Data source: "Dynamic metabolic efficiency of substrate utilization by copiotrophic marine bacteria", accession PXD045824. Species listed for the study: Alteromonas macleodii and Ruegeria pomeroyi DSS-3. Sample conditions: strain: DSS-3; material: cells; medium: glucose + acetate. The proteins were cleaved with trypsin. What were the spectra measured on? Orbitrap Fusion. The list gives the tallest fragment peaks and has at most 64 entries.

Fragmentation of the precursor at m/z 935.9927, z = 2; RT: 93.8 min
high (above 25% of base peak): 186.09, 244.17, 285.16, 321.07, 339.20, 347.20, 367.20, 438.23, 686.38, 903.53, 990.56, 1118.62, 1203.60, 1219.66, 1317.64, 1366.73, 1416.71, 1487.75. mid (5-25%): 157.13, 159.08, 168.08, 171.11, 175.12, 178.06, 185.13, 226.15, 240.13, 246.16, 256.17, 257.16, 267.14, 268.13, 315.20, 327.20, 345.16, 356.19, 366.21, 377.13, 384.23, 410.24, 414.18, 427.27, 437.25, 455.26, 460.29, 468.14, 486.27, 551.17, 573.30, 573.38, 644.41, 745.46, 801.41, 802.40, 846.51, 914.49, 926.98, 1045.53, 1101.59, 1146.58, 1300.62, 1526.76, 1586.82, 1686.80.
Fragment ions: 244.17 is y2 +PK; 315.20 is y3 +A; 486.27 is y5 +GN; 573.30 is y6 +S; 686.38 is y7 +L; 801.41 is y8 +D; 914.49 is y9 +L; 1045.53 is y10 +M; 1146.58 is y11 +T; 1203.60 is y12 +G; 1317.64 is y13 +N; 1416.71 is y14 +V; 1487.75 is y15 +A; 1586.82 is y16 +V; 186.09 is b2 +QG; 285.16 is b3 +V; 384.23 is b4 +V; 455.26 is b5 +A; 226.15 is y2-H2O; 1300.62 is y13-NH3; 168.08 is b2-H2O; 267.14 is b3-H2O; 268.13 is b3-NH3; 366.21 is b4-H2O; 367.20 is b4-NH3; 437.25 is b5-H2O; 438.23 is b5-NH3; 257.16 is a3; 427.27 is a5; 926.98 is precursor-H2O^2; 159.08 is GT internal; 171.11 is VA internal; 256.17 is GVV internal; 327.20 is GVVA internal
Rank 1: QGVVAVNGTMLDLSGNAPK [very likely, 90%]
Modified residues: none; Precursor mass error: +4.8 ppm; Share of listed intensity explained: 58%; Bonds covered: 15 of 18; Source protein: Metallo-beta-lactamase family protein (SPO2760, Q5LPT9); Species: Ruegeria pomeroyi; Order not fixed by the main ion series: Q1-G2, G15-N16, P18-K19